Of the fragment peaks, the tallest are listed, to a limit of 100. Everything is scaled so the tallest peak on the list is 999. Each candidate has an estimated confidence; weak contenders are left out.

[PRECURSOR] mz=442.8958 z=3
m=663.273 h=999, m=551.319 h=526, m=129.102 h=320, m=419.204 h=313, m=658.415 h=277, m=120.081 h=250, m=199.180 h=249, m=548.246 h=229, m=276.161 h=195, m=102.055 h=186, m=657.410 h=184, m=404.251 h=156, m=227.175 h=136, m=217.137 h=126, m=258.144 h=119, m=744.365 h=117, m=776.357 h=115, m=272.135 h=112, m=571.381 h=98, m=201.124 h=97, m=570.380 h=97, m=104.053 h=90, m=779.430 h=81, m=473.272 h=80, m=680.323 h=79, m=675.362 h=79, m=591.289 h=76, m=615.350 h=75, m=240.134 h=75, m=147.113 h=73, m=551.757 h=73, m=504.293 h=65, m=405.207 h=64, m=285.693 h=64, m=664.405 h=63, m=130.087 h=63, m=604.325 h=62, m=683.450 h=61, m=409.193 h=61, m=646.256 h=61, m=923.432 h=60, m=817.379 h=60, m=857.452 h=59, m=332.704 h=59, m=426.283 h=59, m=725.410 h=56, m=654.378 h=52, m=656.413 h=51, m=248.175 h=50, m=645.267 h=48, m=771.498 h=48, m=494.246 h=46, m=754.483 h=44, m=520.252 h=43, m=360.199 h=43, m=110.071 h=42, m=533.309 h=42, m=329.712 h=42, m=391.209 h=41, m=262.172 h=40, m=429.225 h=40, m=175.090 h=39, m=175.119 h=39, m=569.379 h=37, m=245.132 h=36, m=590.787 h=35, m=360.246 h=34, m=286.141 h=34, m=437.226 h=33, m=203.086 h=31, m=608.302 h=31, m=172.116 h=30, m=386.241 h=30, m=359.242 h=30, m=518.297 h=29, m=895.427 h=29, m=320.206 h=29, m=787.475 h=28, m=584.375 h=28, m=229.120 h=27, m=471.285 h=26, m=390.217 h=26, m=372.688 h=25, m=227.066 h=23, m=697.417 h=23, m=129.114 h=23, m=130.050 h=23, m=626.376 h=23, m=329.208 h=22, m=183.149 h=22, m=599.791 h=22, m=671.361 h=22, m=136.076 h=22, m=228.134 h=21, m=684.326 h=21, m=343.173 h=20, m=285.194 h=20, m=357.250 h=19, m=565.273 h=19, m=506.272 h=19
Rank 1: RDFEDIFKEK 99%
PTMs: none | Theoretical neutral mass: 1325.6616 Da | Matched intensity: 53% | Bond coverage: 7 of 9 | Organism: Akkermansia muciniphila | Observed mass: 1325.666 Da | Residues whose order the peaks leave open: R1-D2, K8-E9
Peak identities:
mz,ion
147.11,y1 +K
404.25,y3 +KE
551.32,y4 +F
276.16,y4 2+
664.41,y5 +I
332.70,y5 2+
779.43,y6 +D
390.22,y6 2+
272.14,b2 +RD
419.20,b3 +F
548.25,b4 +E
663.27,b5 +D
776.36,b6 +I
923.43,b7 +F
590.79,b9 2+ +KE
129.10,y1-H2O
130.09,y1-NH3
258.14,y2-H2O
386.24,y3-H2O
533.31,y4-H2O
645.27,b5-H2O
129.11,a1
391.21,a3
520.25,a4
895.43,a7
201.12,DI-CO internal
229.12,DI internal
518.30,IFKE internal
102.06,imm E
120.08,imm F

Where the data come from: The sample comes from Akkermansia muciniphila ATCC BAA-835. The sample: strain: MucT (ATCC BAA-835); material: cells; medium: basal medium; treatment: vehicle control; time: 21 h. Protease for the digest: trypsin. Spectra were acquired by HCD fragmentation; the instrument was Orbitrap Exploris 480.